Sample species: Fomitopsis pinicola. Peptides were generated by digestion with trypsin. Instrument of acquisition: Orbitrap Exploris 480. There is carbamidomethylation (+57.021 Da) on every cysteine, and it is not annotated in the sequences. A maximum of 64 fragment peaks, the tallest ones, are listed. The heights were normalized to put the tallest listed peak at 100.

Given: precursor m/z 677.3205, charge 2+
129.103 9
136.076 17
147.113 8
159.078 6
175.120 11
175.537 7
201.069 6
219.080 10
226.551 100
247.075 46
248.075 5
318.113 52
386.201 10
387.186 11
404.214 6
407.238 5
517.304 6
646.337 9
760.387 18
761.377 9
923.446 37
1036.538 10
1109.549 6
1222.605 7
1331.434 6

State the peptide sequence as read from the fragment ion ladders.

The precursor m/z of 677.3205 at charge 2+ translates to a neutral mass of 1352.626 Da.

The y-ion series, read from the C-terminus, with a start of 19.018 (water plus a proton):
y1 147.113: +128.095 = K
y3 404.214: +257.101 = a gap (could be A + W, or C(+57.02) + P, or E + Q, in either order)
y4 517.304: +113.090 = L/I
y5 646.337: +129.033 = E
y6 760.387: +114.050 = N
y7 923.446: +163.059 = Y
y8 1036.538: +113.092 = L/I
y(n) 1222.605: +186.067 = a gap (could be W, or A + D, or E + G, in either order)
From: last y ion; to: whole peptide (MH+); difference: 131.03 = M

b ladder as read from the N-terminus, with a proton (1.007) as the base:
b2 247.075: +246.068 = a gap (could be D + M, in either order)
b3 318.113: +71.038 = A

b 247.075 plus y 1222.605 differs from the neutral mass plus two protons by 115.04 = D

So far the sequence reads MDALYNEL<gap 257.101>K, with masses in place of the unread parts. L is written for L/I.

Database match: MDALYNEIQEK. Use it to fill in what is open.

257.101: QE, 257.101 by calculation
The whole peptide comes to 1352.628 Da, against 1352.626 measured.

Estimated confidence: confident
Peak identities: 147.113 y1 +K; 404.214 y3 +QE; 517.304 y4 +I; 646.337 y5 +E; 760.387 y6 +N; 923.446 y7 +Y; 1036.538 y8 +L; 1222.605 y10 +DA; 247.075 b2 +MD; 318.113 b3 +A; 129.103 y1-H2O; 386.201 y3-H2O; 387.186 y3-NH3; 219.080 a2; 136.076 immonium Y